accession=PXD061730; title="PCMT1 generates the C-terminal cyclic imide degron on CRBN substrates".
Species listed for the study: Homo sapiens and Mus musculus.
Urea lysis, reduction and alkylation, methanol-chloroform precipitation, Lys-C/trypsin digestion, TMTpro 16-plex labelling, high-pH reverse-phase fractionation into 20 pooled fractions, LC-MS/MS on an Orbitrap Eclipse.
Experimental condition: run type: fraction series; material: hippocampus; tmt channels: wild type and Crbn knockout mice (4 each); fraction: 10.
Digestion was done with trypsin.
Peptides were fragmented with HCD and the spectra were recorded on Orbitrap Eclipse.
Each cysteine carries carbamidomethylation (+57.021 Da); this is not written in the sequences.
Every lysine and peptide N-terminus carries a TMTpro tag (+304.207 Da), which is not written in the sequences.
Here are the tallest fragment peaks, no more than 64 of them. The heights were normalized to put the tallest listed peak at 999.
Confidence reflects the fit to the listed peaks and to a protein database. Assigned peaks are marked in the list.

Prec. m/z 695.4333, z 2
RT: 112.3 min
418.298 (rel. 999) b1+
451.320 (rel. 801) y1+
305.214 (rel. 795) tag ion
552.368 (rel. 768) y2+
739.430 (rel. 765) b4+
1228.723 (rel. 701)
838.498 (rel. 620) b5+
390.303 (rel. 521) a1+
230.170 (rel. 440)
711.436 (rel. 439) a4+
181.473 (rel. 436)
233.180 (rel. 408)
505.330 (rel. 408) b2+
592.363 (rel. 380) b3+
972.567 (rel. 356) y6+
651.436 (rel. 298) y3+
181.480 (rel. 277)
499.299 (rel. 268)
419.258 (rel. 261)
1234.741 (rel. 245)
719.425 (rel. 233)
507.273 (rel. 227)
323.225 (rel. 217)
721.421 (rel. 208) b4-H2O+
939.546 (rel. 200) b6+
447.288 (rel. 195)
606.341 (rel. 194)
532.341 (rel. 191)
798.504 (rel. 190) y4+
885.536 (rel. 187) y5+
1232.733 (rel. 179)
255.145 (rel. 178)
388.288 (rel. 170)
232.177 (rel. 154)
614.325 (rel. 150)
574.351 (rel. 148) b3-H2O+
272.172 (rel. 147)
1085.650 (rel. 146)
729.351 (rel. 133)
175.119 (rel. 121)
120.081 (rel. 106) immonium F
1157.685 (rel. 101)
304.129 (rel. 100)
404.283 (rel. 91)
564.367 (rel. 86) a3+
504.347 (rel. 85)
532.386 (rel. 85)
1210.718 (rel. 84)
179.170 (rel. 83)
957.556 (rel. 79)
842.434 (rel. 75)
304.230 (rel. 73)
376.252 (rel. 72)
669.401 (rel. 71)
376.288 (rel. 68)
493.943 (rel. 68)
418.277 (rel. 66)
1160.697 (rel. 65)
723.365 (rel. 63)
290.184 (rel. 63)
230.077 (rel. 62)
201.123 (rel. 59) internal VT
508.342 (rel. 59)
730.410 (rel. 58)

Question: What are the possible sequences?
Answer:
1) LSSFVTK	very high, 99%

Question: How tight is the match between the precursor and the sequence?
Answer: Compared with the calculated m/z (695.4335), the error amounts to -0.3 ppm.